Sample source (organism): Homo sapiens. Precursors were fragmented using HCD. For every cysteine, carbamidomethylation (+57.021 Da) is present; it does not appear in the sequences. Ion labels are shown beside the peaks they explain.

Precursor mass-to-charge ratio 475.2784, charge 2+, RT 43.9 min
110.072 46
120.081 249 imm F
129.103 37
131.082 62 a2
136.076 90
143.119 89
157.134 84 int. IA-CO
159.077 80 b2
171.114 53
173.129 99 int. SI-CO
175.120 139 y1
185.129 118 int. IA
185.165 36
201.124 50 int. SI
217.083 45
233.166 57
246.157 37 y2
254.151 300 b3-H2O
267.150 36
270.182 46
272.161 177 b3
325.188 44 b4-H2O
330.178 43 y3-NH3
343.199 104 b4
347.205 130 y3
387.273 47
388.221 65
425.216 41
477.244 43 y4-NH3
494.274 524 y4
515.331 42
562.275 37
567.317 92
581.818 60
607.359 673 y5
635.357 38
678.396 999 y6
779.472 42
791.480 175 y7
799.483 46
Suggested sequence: ASIALFTAR (0.99)
PTMs: none
Elemental formula: C43H72N12O12
Stretches of unproven order: A1-S2